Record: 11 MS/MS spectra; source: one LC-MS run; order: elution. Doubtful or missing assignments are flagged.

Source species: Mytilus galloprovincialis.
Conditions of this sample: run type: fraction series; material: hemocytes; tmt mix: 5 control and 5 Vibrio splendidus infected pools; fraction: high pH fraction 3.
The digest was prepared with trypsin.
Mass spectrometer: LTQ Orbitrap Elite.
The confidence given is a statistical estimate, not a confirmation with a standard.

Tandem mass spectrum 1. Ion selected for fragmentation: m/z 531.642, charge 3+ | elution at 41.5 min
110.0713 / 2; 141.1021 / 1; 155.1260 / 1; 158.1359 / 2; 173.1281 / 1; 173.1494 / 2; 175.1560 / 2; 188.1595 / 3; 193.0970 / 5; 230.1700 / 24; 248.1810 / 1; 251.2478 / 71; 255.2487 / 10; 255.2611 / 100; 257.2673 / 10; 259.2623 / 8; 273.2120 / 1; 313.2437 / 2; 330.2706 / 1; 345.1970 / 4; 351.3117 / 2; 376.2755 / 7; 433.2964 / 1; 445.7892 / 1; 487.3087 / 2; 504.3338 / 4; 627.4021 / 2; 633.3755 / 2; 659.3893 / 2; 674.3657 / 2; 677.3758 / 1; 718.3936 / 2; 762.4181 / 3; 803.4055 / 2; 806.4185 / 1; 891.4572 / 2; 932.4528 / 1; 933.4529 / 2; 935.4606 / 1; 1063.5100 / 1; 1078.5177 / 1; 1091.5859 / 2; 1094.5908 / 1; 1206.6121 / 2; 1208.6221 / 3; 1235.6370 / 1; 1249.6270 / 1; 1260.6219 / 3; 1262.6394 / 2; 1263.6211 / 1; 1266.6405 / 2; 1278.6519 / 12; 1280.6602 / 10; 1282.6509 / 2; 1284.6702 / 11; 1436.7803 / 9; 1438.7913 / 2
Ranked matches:
1) (tmt)-DK(tmt)EEEQK(tmt)	90%
Labelled peaks:
y1 376.2755
y2 504.3338
y3 633.3755
y4 762.4181
y5 891.4572
b1 345.1970
y2-17 487.3087
cleaved tag 230.1700

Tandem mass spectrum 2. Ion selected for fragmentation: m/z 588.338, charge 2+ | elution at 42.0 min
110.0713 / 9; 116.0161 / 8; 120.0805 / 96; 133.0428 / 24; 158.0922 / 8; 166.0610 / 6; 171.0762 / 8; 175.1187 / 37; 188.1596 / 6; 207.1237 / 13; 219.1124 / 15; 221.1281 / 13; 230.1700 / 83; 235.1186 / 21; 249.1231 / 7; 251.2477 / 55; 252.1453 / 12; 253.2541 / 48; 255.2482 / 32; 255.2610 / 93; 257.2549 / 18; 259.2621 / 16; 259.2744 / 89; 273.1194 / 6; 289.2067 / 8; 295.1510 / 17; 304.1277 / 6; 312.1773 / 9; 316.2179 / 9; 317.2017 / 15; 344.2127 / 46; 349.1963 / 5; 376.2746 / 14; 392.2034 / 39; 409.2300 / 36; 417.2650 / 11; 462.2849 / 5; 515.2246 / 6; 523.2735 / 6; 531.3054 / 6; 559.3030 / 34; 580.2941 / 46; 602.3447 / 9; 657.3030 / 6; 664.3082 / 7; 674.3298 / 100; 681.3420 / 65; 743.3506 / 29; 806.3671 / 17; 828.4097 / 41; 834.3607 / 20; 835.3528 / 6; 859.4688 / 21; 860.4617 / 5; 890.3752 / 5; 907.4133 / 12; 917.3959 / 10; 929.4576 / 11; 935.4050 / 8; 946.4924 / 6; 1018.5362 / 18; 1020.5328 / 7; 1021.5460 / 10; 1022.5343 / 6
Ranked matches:
1) (tmt)-SPGAEEK(tmt)	75%
Labelled peaks:
y1 376.2746
y6 859.4688
b1 317.2017
a1 289.2067
cleaved tag 230.1700

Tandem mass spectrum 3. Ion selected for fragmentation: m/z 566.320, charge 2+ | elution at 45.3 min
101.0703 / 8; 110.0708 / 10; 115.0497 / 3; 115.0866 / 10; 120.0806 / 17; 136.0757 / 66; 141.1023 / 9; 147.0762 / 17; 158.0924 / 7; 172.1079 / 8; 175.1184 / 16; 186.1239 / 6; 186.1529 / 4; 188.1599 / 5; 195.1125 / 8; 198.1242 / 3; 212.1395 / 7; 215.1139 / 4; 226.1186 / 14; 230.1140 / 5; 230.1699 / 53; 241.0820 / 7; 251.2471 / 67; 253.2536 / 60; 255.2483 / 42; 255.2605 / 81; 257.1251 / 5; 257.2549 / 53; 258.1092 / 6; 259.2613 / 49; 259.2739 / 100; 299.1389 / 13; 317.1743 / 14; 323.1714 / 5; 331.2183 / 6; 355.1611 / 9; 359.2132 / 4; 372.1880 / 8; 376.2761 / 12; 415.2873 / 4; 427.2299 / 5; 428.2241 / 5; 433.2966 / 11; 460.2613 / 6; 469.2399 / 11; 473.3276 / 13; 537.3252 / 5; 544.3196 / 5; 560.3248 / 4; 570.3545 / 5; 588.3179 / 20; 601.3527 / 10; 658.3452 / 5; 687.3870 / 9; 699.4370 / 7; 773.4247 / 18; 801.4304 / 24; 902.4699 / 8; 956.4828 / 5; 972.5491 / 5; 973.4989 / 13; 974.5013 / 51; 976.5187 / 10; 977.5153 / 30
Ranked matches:
1) (tmt)-ETQVNVGR	90%
Labelled peaks:
y1 175.1184
y5 544.3196
y7 773.4247
b1 359.2132
b2 460.2613
b3 588.3179
b4 687.3870
b5 801.4304
y1-17 158.0924
y2-17 215.1139
y4-17 428.2241
a1 331.2183
a3 560.3248
immonium Q 101.0703
cleaved tag 230.1699

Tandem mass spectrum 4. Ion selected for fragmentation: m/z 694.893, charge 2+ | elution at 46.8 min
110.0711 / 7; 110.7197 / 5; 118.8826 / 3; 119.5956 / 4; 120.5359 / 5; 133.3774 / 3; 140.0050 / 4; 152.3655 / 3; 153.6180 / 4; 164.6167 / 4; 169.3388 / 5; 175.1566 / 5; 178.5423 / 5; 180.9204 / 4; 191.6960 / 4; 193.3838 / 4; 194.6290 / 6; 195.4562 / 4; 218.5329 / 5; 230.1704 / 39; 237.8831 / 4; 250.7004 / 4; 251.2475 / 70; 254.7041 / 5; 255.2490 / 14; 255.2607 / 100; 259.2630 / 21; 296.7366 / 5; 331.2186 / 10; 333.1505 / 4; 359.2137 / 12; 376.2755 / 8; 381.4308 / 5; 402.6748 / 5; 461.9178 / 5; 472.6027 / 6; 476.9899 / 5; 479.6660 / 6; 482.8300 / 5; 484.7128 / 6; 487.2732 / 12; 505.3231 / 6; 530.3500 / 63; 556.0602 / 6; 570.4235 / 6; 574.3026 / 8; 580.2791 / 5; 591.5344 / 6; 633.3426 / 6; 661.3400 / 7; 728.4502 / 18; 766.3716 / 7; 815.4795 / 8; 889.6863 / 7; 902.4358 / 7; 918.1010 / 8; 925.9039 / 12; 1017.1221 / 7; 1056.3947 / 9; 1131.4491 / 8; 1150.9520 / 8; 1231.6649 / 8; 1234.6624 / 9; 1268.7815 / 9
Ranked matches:
1) (tmt)-EQSSPTPGK(tmt)	98%
Labelled peaks:
y1 376.2755
y3 530.3500
y5 728.4502
y6 815.4795
b1 359.2137
b2 487.2732
b3 574.3026
b4 661.3400
a1 331.2186
a4 633.3426
cleaved tag 230.1704

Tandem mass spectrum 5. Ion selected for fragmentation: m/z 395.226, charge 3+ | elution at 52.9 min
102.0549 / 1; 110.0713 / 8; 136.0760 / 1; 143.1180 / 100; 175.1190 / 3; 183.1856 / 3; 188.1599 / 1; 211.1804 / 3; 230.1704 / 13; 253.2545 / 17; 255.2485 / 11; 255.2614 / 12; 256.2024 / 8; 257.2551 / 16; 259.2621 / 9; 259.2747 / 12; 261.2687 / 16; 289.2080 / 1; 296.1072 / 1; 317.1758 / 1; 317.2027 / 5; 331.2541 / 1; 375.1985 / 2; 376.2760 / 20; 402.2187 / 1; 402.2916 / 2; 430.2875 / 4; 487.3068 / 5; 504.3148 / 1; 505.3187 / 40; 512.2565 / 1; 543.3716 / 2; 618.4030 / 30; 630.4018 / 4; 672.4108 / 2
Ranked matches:
1) (tmt)-SLLEHAER	90%
Labelled peaks:
y1 175.1190
y3 375.1985
y4 512.2565
b1 317.2027
b2 430.2875
b3 543.3716
b4 672.4108
a1 289.2080
a2 402.2916
immonium E 102.0549
immonium H 110.0713
cleaved tag 230.1704

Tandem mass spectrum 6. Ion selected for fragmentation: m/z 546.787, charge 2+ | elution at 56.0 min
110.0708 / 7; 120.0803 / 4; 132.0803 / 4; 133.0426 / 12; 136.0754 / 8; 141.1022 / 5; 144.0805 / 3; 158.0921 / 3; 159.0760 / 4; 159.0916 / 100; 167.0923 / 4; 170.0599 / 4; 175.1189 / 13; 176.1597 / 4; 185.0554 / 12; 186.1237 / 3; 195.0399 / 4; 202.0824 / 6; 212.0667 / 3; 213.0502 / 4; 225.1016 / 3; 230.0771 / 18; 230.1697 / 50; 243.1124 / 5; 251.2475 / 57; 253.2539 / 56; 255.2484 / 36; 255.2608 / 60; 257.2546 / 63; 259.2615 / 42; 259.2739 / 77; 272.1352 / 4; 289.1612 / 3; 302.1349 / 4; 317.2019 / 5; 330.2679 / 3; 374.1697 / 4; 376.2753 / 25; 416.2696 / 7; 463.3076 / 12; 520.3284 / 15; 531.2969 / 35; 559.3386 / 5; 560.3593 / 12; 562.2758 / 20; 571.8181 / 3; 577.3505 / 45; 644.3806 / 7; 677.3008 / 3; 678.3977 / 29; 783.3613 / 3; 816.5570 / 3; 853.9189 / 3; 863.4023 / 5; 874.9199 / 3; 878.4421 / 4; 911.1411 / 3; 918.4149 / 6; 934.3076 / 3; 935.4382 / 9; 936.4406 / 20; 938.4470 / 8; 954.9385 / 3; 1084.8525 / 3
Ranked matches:
1) (tmt)-SVDIC(cam)NR	90%
Labelled peaks:
y1 175.1189
y2 289.1612
y4 562.2758
y5 677.3008
b1 317.2019
b2 416.2696
b3 531.2969
b4 644.3806
y1-17 158.0921
y2-17 272.1352
immonium C(cam) 133.0426
cleaved tag 230.1697

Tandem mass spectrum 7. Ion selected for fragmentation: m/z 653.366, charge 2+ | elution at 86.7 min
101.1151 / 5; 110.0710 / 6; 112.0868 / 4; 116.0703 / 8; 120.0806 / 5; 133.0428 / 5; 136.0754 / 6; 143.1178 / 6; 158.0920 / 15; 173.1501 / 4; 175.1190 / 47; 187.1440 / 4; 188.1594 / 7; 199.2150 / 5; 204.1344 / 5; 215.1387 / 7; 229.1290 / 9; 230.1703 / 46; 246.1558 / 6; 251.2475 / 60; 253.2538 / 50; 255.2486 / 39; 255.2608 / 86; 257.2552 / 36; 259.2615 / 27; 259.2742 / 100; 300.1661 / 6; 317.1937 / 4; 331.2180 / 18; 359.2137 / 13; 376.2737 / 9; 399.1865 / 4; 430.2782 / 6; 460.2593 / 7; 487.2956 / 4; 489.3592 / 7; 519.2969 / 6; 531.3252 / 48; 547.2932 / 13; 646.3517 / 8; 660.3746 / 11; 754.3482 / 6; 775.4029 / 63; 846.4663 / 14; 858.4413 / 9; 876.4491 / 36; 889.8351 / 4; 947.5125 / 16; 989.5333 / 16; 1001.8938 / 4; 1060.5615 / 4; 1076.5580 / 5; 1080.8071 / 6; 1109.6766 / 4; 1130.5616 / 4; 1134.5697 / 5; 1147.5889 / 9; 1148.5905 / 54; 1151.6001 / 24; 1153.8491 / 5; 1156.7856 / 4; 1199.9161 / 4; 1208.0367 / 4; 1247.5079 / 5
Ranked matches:
1) (tmt)-ETSLDTLAAR	99%
Labelled peaks:
y1 175.1190
y2 246.1558
y3 317.1937
y4 430.2782
y5 531.3252
y6 646.3517
y8 846.4663
y9 947.5125
b1 359.2137
b2 460.2593
b3 547.2932
b4 660.3746
b5 775.4029
b6 876.4491
b7 989.5333
b8 1060.5615
y1-17 158.0920
y2-17 229.1290
y3-17 300.1661
b6-18 858.4413
a1 331.2180
a3 519.2969
immonium R-17 112.0868
cleaved tag 230.1703

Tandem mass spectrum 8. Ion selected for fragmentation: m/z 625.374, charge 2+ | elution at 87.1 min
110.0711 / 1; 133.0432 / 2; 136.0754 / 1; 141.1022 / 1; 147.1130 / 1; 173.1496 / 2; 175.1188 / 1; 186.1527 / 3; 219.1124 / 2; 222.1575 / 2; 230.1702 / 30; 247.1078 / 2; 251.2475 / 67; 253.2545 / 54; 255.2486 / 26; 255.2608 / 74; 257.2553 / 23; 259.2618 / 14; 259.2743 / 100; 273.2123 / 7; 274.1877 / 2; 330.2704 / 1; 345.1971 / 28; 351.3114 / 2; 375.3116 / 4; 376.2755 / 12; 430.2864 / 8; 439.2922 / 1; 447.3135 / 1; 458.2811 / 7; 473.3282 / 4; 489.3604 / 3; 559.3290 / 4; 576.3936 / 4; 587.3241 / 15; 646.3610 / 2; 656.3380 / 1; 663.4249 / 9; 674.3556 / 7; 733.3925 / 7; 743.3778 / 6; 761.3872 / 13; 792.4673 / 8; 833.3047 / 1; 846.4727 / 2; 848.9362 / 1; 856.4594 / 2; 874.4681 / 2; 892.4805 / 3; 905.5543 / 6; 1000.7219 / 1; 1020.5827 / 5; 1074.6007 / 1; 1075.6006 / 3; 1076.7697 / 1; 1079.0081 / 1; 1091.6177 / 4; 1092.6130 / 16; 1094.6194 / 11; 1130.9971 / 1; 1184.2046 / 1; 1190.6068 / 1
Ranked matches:
1) (tmt)-DIESSIK(tmt)	99%
Labelled peaks:
y1 376.2755
y2 489.3604
y3 576.3936
y4 663.4249
y5 792.4673
y6 905.5543
b1 345.1971
b2 458.2811
b3 587.3241
b4 674.3556
b5 761.3872
b6 874.4681
b5-18 743.3778
b6-18 856.4594
a2 430.2864
a3 559.3290
a4 646.3610
a5 733.3925
a6 846.4727
cleaved tag 230.1702

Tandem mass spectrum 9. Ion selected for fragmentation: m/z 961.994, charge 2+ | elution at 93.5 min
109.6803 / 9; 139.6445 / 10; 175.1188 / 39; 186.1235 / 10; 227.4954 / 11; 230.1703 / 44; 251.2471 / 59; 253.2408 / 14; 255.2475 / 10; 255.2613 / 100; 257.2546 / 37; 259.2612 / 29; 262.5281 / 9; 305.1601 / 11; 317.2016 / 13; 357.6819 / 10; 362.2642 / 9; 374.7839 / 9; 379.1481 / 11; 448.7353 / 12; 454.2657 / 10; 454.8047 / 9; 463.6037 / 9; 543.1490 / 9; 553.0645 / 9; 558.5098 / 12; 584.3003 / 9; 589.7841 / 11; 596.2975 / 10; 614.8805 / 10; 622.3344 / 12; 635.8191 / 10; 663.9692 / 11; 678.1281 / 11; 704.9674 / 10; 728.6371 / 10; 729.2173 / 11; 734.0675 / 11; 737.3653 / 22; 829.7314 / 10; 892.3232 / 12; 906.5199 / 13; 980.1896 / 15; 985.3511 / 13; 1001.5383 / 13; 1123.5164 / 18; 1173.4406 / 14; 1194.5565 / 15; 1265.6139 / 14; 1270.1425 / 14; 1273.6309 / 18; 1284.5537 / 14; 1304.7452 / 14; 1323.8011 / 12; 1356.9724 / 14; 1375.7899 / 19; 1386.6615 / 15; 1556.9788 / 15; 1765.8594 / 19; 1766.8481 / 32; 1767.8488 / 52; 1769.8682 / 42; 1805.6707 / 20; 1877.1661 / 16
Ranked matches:
1) (tmt)-SGFESGQGSGAVIENVR	90%
Labelled peaks:
y1 175.1188
y10 1001.5383
b1 317.2016
b5 737.3653
b10 1123.5164
b11 1194.5565
cleaved tag 230.1703

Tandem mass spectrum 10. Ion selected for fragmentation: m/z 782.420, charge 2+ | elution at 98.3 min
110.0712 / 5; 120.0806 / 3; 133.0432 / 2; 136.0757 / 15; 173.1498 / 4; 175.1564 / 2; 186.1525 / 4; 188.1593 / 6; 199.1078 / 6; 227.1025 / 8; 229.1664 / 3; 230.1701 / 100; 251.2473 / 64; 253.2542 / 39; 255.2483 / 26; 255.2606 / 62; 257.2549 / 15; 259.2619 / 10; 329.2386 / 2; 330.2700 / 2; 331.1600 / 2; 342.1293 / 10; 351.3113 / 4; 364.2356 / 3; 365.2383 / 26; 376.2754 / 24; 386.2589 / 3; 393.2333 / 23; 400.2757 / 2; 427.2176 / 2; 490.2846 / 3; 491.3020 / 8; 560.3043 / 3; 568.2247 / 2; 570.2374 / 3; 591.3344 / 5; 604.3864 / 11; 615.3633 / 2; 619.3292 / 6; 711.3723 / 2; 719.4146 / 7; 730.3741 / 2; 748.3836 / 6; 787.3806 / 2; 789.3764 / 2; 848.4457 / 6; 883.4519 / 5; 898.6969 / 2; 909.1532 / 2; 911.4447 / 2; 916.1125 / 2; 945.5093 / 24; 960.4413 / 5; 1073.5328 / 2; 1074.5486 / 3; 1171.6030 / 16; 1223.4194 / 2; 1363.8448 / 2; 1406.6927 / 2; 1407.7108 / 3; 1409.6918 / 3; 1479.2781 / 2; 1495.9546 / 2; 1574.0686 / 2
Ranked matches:
1) (tmt)-YPEPEDIDK(tmt)	99%
Labelled peaks:
y1 376.2754
y2 491.3020
y3 604.3864
y4 719.4146
y6 945.5093
y7 1074.5486
y8 1171.6030
b1 393.2333
b2 490.2846
b3 619.3292
b6 960.4413
b7 1073.5328
a1 365.2383
a3 591.3344
int(PED) 342.1293
int(PEPED) 568.2247
int(PEDID) 570.2374
immonium Y 136.0757
cleaved tag 230.1701

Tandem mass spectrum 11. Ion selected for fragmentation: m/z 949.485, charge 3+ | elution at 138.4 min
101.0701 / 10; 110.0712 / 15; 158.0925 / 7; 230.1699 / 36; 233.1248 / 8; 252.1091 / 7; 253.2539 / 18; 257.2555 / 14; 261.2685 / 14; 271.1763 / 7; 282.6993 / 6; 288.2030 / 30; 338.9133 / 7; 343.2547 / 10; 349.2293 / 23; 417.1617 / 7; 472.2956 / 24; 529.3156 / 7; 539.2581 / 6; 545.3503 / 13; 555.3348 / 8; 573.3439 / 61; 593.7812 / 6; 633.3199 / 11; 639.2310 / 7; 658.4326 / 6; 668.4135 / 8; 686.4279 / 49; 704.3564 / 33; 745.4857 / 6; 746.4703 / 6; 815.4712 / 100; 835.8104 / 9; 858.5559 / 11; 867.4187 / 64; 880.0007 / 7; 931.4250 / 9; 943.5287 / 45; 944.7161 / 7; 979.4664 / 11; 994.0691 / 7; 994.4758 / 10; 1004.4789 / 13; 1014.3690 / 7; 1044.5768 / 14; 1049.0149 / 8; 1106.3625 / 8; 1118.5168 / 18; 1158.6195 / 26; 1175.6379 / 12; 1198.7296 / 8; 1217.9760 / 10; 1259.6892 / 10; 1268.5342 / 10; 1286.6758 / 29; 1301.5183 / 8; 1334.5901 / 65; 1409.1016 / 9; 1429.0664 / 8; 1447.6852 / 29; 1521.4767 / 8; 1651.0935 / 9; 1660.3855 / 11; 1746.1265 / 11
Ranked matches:
1) (tmt)-IETIEQTGGQLISENHYASEEIR	99%
Labelled peaks:
y2 288.2030
y5 633.3199
y6 704.3564
y7 867.4187
y8 1004.4789
y9 1118.5168
y11 1334.5901
y12 1447.6852
b1 343.2547
b2 472.2956
b3 573.3439
b4 686.4279
b5 815.4712
b6 943.5287
b7 1044.5768
b9 1158.6195
b10 1286.6758
y1-17 158.0925
y2-17 271.1763
b3-18 555.3348
b4-18 668.4135
a3 545.3503
a4 658.4326
int(NH) 252.1091
int(ASEE) 417.1617
immonium Q 101.0701
immonium H 110.0712
cleaved tag 230.1699